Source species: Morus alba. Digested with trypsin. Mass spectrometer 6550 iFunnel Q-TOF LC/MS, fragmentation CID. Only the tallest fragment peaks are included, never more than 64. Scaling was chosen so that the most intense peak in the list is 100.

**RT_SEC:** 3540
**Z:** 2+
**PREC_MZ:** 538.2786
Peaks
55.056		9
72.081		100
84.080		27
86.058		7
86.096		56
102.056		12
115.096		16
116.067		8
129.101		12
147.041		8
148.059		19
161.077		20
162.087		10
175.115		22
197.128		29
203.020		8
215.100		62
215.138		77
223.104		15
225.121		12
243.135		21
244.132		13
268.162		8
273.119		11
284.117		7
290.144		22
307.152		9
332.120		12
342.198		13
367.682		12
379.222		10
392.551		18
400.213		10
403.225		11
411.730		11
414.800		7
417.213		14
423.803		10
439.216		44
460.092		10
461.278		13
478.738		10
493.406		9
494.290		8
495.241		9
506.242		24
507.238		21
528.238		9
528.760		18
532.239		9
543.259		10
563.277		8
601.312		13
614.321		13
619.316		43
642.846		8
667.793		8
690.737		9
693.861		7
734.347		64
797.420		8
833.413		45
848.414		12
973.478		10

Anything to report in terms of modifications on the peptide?
Negative.

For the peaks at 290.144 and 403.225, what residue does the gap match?
Gap: 113.081 | Match: leucine or isoleucine (L/I) | Residue mass: 113.084

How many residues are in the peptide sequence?
It has 9 residues.

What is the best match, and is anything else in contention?
EIVDLCLDR
ID confidence: 99%

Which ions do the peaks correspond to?
72.081 -> immonium V, 86.096 -> immonium L/I, 102.056 -> a1, 175.115 -> y1, 215.100 -> int. VD, 215.138 -> a2, 225.121 -> b2-18, 243.135 -> b2, 273.119 -> y2-17, 290.144 -> y2, 342.198 -> b3, 367.682 -> y6^2, 403.225 -> y3, 417.213 -> y7^2, 439.216 -> b4-18, 506.242 -> y4, 601.312 -> y5-18, 619.316 -> y5, 734.347 -> y6, 833.413 -> y7

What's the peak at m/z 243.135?
The peak at m/z 243.135 is assigned to b2, which represents the first 2 residues (EI), charge 1+.

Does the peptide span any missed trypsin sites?
None present.